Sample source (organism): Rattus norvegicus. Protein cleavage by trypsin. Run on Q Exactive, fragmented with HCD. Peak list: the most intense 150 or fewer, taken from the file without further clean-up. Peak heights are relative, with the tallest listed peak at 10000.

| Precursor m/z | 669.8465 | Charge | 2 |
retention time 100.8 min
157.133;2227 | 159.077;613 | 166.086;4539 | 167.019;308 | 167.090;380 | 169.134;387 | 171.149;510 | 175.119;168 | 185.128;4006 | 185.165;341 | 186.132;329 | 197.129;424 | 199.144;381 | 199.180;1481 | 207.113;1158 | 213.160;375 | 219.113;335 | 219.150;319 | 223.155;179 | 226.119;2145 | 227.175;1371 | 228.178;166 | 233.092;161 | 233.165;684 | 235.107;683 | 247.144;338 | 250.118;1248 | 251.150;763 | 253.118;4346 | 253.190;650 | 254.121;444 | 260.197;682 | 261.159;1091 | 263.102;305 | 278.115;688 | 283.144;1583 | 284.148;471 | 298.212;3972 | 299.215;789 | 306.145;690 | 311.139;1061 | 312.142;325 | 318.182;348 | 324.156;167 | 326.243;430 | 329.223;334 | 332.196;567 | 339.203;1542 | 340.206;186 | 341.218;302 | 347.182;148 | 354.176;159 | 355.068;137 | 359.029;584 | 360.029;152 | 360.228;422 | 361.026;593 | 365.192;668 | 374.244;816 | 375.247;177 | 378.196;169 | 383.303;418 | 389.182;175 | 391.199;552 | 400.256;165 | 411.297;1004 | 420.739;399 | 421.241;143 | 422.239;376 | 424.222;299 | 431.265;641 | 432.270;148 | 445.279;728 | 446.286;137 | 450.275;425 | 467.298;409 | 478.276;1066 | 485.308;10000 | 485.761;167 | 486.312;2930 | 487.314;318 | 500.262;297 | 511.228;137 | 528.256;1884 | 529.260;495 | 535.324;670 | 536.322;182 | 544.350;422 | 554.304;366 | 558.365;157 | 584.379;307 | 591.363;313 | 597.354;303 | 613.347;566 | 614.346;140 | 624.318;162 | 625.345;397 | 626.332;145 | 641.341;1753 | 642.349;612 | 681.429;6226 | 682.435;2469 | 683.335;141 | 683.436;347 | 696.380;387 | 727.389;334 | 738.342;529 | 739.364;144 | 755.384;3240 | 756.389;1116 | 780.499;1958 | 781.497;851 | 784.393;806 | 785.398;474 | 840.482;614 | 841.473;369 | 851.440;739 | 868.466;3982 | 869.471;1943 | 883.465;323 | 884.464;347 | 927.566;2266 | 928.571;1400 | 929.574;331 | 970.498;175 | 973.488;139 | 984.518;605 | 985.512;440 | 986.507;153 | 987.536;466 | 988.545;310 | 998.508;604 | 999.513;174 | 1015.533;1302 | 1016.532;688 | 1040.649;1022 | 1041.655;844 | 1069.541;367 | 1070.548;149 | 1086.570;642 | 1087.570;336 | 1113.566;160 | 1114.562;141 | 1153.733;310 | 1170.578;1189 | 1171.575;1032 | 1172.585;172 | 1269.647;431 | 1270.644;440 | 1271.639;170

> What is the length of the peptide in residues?
It contains 11 residues.

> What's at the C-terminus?
Residue: phenylalanine (F).

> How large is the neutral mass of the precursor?
1337.678 Da, from (m/z − 1.00728) × 2.

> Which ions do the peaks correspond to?
ion	m/z
y1	166.086
y2	253.118
y3	324.156
b2	278.115
b3	391.199
b4	528.256
b5	641.341
b6	755.384
b6^2	378.196
b7	868.466
b8	1015.533
b9	1086.570
y2-H2O	235.107
y3-H2O	306.145
b4-NH3	511.228
b5-NH3	624.318
b7-NH3	851.440
b8-NH3	998.508
b9-NH3	1069.541
a2	250.118
a4	500.262
a5	613.347
a6	727.389
a8	987.536
LFA internal	332.196
LNL internal	341.218
HLN internal	365.192
IHLN internal	478.276
y1 13C	167.090
y2 13C	254.121
b4 13C	529.260
a5 13C	614.346
b5 13C	642.349
b6 13C	756.389
b7 13C	869.471
a8 13C	988.545
b8-NH3 13C	999.513
b8 13C	1016.532
b9-NH3 13C	1070.548
b9 13C	1087.570

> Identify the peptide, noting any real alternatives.
1. NYIHLNLFASF: 0.99

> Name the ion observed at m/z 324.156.
m/z 324.156 corresponds to y3, i.e. the last 3 residues (ASF), charge 1+.

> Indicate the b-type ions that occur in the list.
b2, b3, b4, b5, b6, b7, b8 and b9.

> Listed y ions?
y1, y2 and y3.

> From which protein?
Glucagon-like peptide 1 receptor (Glp1r, P32301), residues 177 to 187 (other genes whose proteins hold it: 1).